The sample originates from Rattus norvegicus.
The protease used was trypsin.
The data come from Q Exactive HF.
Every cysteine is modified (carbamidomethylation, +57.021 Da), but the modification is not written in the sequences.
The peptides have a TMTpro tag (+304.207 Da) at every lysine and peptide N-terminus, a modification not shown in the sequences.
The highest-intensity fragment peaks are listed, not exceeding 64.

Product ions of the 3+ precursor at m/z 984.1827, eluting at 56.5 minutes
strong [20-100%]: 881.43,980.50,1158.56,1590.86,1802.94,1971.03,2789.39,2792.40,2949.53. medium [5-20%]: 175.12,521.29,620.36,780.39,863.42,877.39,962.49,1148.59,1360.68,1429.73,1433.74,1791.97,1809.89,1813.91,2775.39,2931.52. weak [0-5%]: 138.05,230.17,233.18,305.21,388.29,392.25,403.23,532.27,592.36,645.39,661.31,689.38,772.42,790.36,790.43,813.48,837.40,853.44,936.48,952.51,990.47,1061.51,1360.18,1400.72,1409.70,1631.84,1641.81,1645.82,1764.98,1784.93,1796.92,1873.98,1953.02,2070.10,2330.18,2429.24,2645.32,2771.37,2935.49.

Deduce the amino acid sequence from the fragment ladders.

In neutral form, the 3+ precursor at m/z 984.1827 has a mass of 2949.526 Da.

y ladder as read from the C-terminus, with water plus a proton (19.018) as the base:
y1 175.12: +156.10 = R
y3 403.23: +228.11 = a gap that fits D + L/I, or E + V, or M + P (order open)
y4 532.27: +129.04 = E
y5 661.31: +129.04 = E
y6 790.36: +129.05 = E
y7 877.39: +87.03 = S
y8 990.47: +113.08 = L/I
y9 1061.51: +71.04 = A
y10 1158.56: +97.05 = P
y11 1590.86: +432.30 = K(+304.21)
y13 1802.94: +212.08 = a gap that fits D + P (order open)
y14 1873.98: +71.04 = A
y15 1971.03: +97.05 = P
y16 2070.10: +99.07 = V
End of the y ladder to MH+: 880.43 = an open gap

b series, reading in from the N-terminus, initial value a proton (1.007):
b1 392.25: +391.24 = S with the terminal +304.21
b2 521.29: +129.04 = E
b3 620.36: +99.07 = V
b4 780.39: +160.03 = C(+57.02)
b5 881.43: +101.04 = T
b6 980.50: +99.07 = V
b8 1148.59: +168.09 = a gap that fits A + P (order open)
b10 1360.68: +212.09 = a gap that fits D + P (order open)

These singly charged ions give only part of the sequence: SEVCTVPA<212.09>KPALSEEE<228.11>R. I and L are not distinguished.

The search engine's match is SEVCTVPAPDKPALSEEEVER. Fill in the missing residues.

The gap of 212.09 is PD, calculated 212.080.
The gap of 228.11 is VE, calculated 228.111.
The peptide's calculated mass is 2949.525 Da.

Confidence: very strong, 99%
Labelled peaks: 175.12 y1 +R, 403.23 y3 +VE, 532.27 y4 +E, 661.31 y5 +E, 790.36 y6 +E, 877.39 y7 +S, 990.47 y8 +L, 1061.51 y9 +A, 1158.56 y10 +P, 1590.86 y11 +K, 853.44 y12++ +D, 1802.94 y13 +P, 1873.98 y14 +A, 1971.03 y15 +P, 2070.10 y16 +V, 392.25 b1 +S, 521.29 b2 +E, 620.36 b3 +V, 780.39 b4 +C, 881.43 b5 +T, 980.50 b6 +V, 1148.59 b8 +PA, 1360.68 b10 +PD, 1784.93 y13-H2O, 1953.02 y15-H2O, 863.42 b5-H2O, 962.49 b6-H2O, 592.36 a3, 952.51 a6, 645.39 int. PDK, 813.48 int. PAPDK, 305.21 intact tag